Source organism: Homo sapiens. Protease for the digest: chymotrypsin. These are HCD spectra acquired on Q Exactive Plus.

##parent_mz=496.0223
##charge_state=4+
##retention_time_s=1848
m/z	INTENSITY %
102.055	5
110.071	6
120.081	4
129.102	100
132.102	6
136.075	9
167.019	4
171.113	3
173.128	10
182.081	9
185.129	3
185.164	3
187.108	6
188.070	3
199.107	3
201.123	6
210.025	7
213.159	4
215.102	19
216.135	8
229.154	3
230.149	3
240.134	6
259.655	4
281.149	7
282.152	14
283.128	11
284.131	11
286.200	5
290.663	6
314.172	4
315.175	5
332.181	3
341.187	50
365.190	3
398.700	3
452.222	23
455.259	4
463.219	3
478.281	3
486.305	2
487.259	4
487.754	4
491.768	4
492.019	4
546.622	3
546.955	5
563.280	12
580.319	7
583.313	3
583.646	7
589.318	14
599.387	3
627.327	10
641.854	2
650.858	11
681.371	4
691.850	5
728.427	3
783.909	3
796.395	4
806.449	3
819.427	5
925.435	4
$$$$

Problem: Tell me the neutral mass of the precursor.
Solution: Mass (neutral) 1980.060 Da, computed as (m/z − 1.00728) × 4.

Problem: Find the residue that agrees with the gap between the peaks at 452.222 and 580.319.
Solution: The gap is 128.097, which matches lysine (K), residue mass 128.095.

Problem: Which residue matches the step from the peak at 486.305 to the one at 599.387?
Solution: Observed 113.082, residue mass 113.084, matched to leucine or isoleucine (L/I).

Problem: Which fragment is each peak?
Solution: {"182.081": "y1", "452.222": "y3", "580.319": "y4", "290.663": "y4++", "681.371": "y5", "341.187": "y5++", "796.395": "y6", "398.700": "y6++", "925.435": "y7", "463.219": "y7++", "563.280": "y9++", "627.327": "y10++", "691.850": "y11++", "783.909": "y13++", "819.427": "y14++", "546.622": "y14+++", "589.318": "y15+++", "216.135": "b2", "486.305": "b5", "599.387": "b6", "728.427": "b7", "650.858": "b12++", "282.152": "y4-NH3++", "332.181": "y5-H2O++", "199.107": "b2-NH3", "641.854": "b12-H2O++", "491.768": "precursor-NH3++++", "173.128": "int(SL-CO)", "185.129": "int(AL)", "201.123": "int(SL)", "230.149": "int(TK)", "314.172": "int(ALE)", "102.055": "E immonium", "136.075": "Y immonium", "492.019": "precursor-NH3++++ isotope", "546.955": "y14+++ isotope"}

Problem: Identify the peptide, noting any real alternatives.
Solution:
1) SKKAALEKSLEDTKNRY (confidence 0.99)